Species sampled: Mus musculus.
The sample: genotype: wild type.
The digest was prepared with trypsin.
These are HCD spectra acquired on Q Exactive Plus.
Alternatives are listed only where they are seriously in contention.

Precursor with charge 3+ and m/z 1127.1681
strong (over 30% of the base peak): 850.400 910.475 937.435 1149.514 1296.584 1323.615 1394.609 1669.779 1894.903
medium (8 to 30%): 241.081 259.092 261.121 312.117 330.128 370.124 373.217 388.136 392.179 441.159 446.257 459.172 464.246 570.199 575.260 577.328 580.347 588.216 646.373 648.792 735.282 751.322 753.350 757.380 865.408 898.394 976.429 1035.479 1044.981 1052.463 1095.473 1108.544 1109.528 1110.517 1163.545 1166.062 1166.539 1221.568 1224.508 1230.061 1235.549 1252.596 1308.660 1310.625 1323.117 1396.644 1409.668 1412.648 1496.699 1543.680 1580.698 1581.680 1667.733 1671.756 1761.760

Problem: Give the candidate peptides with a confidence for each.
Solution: EAEEEFWQNQH[+57.0215]PQPYIFPDSPGGTSFER
ID confidence: probable
Alternative assignments: EEAEEFWQNQH[+57.0215]PQPYIFPDSPGGTSFER (unlikely)
These differ by one swap of neighbours.

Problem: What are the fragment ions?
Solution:
  753.350 y7
  850.400 y8 +P
  937.435 y9 +S
  1052.463 y10 +D
  1149.514 y11 +P
  575.260 y11^2
  1296.584 y12 +F
  648.792 y12^2
  1409.668 y13 +I
  1669.779 y15 +PY
  1894.903 y17 +PQ
  1044.981 y18^2 +H[+57.0215]
  1230.061 y21^2 +QNQ
  1323.117 y22^2 +W
  1396.644 y23^2 +F
  330.128 b3 +EAE
  459.172 b4 +E
  588.216 b5 +E
  735.282 b6 +F
  261.121 y4-17^2
  1221.568 y21-17^2
  1581.680 y26-17^2
  312.117 b3-18
  441.159 b4-18
  570.199 b5-18
  241.081 int EE-18
  259.092 int EE
  370.124 int EEE-18
  388.136 int EEE
  1323.615 y22^2 isotope

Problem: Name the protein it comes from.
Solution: NADH dehydrogenase [ubiquinone] 1 beta subcomplex subunit 9 (Ndufb9, Q9CQJ8), residues 66 to 93.